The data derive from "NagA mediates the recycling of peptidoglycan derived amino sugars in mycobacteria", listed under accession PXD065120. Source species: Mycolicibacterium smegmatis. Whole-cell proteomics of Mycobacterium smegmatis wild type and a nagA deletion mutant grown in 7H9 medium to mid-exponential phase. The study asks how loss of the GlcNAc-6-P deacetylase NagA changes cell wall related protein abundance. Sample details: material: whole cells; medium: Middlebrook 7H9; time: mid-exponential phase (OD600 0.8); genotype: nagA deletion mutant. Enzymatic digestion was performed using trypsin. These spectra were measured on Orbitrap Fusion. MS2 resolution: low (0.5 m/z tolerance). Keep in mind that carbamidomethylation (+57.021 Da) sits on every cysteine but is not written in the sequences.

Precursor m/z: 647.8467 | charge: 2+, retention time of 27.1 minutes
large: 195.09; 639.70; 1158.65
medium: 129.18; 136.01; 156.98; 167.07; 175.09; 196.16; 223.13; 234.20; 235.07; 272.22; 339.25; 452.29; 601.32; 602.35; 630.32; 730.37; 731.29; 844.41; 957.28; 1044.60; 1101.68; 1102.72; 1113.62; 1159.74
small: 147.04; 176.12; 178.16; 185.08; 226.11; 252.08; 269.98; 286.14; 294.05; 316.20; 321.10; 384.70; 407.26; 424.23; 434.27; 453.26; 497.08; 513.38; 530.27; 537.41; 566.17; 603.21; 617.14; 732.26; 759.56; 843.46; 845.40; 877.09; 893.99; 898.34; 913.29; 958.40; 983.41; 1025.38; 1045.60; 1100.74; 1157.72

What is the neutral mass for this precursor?
1293.679 Da, from (m/z − 1.00728) × 2.

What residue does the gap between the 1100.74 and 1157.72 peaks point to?
They sit 56.98 apart, and that matches glycine (G) (residue mass 57.02).

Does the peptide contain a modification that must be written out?
No, nothing to report.

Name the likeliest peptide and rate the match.
HGGSIIEAQVQR (prob. 99%)

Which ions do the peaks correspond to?
a2 at 167.07; y1 at 175.09; b2 at 195.09; b3-H2O at 234.20; b3-NH3 at 235.07; b3 at 252.08; y2-NH3 at 286.14; b4-H2O at 321.10; b4 at 339.25; a5 at 424.23; b5-H2O at 434.27; b5 at 452.29; y4 at 530.27; y5 at 601.32; prec-NH3(2+) at 639.70; y6 at 730.37; y7 at 843.46; y10 at 1100.74; y11 at 1157.72

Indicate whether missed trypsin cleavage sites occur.
Count: 0.

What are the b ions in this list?
b2, b3, b4 and b5.

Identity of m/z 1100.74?
m/z 1100.74 is labelled y10, which refers to the last 10 residues (GSIIEAQVQR), charge 1+.